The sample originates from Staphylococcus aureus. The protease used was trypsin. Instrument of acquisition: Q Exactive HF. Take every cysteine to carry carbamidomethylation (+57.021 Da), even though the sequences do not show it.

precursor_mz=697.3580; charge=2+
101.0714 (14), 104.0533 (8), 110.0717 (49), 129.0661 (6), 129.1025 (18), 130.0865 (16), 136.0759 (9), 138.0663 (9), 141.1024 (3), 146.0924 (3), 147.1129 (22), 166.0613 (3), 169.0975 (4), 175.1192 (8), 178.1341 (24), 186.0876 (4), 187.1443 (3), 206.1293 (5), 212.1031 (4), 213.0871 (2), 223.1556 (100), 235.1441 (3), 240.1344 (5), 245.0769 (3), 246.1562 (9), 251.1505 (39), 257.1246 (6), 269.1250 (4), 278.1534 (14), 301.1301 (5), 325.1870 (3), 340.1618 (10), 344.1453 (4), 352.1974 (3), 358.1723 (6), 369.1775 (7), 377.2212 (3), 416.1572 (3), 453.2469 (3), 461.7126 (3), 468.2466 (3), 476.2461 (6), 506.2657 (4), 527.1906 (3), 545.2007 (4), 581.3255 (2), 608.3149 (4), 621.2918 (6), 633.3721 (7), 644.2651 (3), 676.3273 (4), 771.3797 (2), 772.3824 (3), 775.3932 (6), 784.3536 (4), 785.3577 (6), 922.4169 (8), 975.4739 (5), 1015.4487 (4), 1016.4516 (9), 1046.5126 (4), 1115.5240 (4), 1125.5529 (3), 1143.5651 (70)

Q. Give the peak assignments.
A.
y1: 175.1192
y2: 246.1562
y4: 476.2461
y6: 676.3273
y7: 775.3932
y9: 975.4739
y10: 1046.5126
y11: 1143.5651
b2: 251.1505
y3-NH3: 358.1723
y11-H2O: 1125.5529
a2: 223.1556
int. PA-CO: 141.1024
int. PA: 169.0975
int. PAA: 240.1344
int. PAAE: 369.1775
int. PAAEV: 468.2466
immonium H: 110.0717

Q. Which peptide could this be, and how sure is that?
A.
1. HIPAAEVAETEAR, confident

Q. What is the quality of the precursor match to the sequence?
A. The mass error is +1.2 ppm, as the calculated m/z is 697.3571.

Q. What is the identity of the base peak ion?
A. m/z 223.1556 corresponds to a2, i.e. the first 2 residues (HI), charge 1+, minus CO.

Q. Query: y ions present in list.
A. y1, y2, y4, y6, y7, y9, y10 and y11.

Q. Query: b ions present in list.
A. b2.